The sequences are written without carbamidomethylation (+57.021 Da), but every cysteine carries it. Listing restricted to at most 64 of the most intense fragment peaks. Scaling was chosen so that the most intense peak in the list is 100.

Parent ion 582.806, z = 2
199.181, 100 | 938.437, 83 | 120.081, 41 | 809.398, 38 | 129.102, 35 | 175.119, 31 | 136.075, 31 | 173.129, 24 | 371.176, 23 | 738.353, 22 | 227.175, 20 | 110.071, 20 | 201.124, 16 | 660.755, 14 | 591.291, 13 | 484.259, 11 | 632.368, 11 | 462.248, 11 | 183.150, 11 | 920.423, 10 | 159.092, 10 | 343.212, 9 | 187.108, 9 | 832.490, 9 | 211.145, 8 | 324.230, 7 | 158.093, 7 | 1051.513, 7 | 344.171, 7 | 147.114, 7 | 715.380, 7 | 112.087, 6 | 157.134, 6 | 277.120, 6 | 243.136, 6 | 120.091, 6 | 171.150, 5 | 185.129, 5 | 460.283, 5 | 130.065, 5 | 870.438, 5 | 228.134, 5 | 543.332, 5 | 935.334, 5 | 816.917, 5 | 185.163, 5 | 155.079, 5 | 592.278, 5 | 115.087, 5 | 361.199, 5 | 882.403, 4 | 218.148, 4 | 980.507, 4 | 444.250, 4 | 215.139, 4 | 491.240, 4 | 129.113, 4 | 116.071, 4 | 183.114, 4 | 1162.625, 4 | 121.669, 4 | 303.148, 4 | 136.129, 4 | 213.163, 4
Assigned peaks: imm(R-NH3) at 112.087; imm(F) at 120.081; imm(R) at 129.113; y1-NH3 at 158.093; imm(W) at 159.092; y1 at 175.119; a2 at 199.181; int(IE-CO) at 215.139; b2 at 227.175; int(IE) at 243.136; int(FE) at 277.120; y2-NH3 at 344.171; y2 at 361.199; y3 at 462.248; y4 at 591.291; y5 at 738.353; y6 at 809.398; y7-H2O at 920.423; y7 at 938.437; y8 at 1051.513
Candidate: LIEAFETWR (99%)
Formula: C55H81N13O15 | Calculated monoisotopic mass: 1163.5975 Da | Backbone bonds with an ion: 8 of 8 | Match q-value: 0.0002 | Precursor neutral mass: 1163.597 Da | Cleavage: one end was not made by the enzyme

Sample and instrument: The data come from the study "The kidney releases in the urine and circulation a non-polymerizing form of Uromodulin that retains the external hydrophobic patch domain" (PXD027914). The sample was taken from Homo sapiens. Sample details: material: urine; method: Orbitrap Exploris 480, FAIMS 3 compensation voltages, 180 min gradient. The digestion used trypsin. Precursor fragmentation: HCD.